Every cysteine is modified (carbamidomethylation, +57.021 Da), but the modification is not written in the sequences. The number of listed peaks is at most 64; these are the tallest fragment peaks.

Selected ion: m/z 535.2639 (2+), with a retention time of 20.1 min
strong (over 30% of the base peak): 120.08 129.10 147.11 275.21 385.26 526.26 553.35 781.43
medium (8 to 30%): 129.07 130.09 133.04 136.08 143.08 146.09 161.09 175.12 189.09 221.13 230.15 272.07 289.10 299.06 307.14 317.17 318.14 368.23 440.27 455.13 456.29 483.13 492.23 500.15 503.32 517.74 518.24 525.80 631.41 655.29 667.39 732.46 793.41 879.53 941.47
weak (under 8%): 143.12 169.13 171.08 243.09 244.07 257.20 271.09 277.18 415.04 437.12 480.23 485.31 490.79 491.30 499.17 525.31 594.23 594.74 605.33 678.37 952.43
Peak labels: 553.35 -> y5 | 526.26 -> p-H2O++ | 385.26 -> y3 | 781.43 -> y7 | 175.12 -> y1 | 667.39 -> y6 | 272.07 -> b2-NH3 | 941.47 -> y8 | 500.15 -> b4-NH3 | 456.29 -> y4 | 368.23 -> y3-NH3 | 133.04 -> imm(C(cam)) | 289.10 -> b2 | 271.09 -> b2-H2O | 499.17 -> b4-H2O | 277.18 -> y5++
Assignment: QCNNPAPLR
Chance of being right: 99%
Could also be: none found
PTMs: only the fixed ones
Molecular formula: C43H72N16O14S
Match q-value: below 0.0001
Protein match: Complement component 6, duplicate 2 (LOC127370008, A0A8C4NZE6)
Residues: 688-696
Precursor neutral mass: 1068.513 Da
Order taken from the database: P7-L8

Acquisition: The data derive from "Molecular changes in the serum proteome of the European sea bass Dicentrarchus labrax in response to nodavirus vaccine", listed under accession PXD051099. Origin (species): Dicentrarchus labrax. Sample details: material: blood serum. Digestion was done with trypsin. Run on Orbitrap Exploris 480.